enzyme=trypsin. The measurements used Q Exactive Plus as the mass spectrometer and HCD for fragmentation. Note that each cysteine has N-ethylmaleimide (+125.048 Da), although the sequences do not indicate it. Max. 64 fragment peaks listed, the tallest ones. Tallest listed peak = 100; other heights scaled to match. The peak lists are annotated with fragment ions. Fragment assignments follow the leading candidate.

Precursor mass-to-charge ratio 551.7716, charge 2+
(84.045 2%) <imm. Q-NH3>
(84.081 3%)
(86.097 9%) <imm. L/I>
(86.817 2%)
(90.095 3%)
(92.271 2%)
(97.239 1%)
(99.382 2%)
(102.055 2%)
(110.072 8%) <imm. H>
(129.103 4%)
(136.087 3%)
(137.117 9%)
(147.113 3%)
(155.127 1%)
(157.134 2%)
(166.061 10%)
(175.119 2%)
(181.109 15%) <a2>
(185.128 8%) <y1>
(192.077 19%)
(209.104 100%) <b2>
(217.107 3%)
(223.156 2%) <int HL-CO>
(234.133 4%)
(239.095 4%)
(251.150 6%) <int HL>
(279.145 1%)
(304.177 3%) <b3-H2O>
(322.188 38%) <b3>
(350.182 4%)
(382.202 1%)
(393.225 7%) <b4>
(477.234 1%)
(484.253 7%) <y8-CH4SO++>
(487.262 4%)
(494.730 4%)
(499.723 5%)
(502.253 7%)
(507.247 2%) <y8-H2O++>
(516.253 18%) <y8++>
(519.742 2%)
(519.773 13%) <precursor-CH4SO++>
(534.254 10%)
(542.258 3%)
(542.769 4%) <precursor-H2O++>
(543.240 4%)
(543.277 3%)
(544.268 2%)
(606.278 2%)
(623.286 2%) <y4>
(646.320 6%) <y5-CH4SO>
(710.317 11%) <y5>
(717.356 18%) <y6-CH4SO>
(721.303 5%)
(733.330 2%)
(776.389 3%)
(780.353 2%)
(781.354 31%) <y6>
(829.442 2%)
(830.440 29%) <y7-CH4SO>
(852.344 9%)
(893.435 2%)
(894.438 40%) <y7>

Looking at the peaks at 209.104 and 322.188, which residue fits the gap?
The match is leucine or isoleucine (L/I): gap 113.084, residue mass 113.084.

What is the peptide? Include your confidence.
AHLASQYM[+15.9949]R[+10.0083] (prob. 99%)

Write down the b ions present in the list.
b2, b3 and b4.

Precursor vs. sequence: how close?
The expected m/z is 551.7705, making the error +2.0 ppm.

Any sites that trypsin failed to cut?
No site was missed.